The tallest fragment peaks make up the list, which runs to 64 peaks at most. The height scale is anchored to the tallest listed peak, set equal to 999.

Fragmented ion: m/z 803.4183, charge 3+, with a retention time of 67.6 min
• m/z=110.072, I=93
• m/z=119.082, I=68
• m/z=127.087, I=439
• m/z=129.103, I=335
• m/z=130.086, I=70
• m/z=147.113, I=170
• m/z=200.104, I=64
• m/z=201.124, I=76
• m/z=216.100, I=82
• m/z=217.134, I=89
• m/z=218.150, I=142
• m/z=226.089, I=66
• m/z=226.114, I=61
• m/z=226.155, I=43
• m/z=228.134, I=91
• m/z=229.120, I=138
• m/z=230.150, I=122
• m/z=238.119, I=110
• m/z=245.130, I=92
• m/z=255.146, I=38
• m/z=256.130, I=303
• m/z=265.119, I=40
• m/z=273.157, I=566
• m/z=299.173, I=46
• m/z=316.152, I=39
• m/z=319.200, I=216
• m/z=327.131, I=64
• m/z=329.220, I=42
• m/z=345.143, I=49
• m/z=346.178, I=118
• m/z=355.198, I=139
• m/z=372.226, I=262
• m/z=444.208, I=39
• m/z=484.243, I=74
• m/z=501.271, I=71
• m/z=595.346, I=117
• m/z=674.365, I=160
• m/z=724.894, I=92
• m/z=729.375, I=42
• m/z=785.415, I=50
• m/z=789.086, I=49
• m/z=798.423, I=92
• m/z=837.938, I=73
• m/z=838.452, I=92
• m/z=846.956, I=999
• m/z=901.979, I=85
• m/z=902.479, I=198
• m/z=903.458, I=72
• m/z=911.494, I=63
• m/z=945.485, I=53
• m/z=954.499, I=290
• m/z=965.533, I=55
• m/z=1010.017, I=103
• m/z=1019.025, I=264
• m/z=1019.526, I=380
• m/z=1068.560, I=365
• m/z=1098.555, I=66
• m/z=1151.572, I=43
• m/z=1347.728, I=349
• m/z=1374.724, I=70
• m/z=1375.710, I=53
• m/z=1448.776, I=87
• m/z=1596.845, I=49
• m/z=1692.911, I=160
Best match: TK[Carbamyl]VESQPFTPVADRVDYITAK 90%
Formula: C107H170N28O35 | Calculated monoisotopic mass: 2407.2383 Da | Share of listed intensity explained: 80% | Backbone bonds with an ion: 12 of 20 | Taxon: Pogona vitticeps | Precursor neutral mass: 2407.233 Da | Residues the ladder does not order: T1-K2, S5-Q6, P10-D13, R14-D16, Y17-I18
Peak identities: 846.956 y15++; 273.157 b2; 1019.526 y18++ M+1; 1068.560 y19++; 1347.728 y12; 129.103 y1-H2O; 256.130 b2-NH3; 954.499 y17++; 1019.025 y18++; 372.226 b3; 319.200 y3; 902.479 y16-NH3++; 147.113 y1; 674.365 y12++; 1692.911 y15; 218.150 y2; 355.198 b3-NH3; 229.120 int VE; 346.178 int PFT; 595.346 y5; 1010.017 y18-H2O++; 245.130 int PF; 838.452 y15-NH3++; 724.894 y13++; 798.423 y14++; 217.134 int PF-CO; 1448.776 y13; 901.979 y16-H2O++; 216.100 int SQ; 201.124 y2-NH3; 484.243 b4-NH3; 837.938 y15-H2O++; 501.271 b4; 130.086 y1-NH3; 327.131 int ESQ-H2O; 965.533 y8; 945.485 y17-H2O++; 345.143 int ESQ; 444.208 int VESQ; 316.152 int VES; 255.146 b2-H2O

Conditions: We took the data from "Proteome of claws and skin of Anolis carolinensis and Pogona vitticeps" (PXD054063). The study covers Anolis carolinensis and Pogona vitticeps. The study tests whether genes linked to claws (hair keratin homologs and epidermal differentiation complex genes EDYM1 and EDCCs) are expressed as proteins in lizard claws. Claws or claw-bearing toes and skin of the green anole and bearded dragon were compared by shotgun proteomics. Conditions of this sample: material: back skin. Protease used: trypsin. Acquisition details: instrument Orbitrap Exploris 480, fragmentation HCD.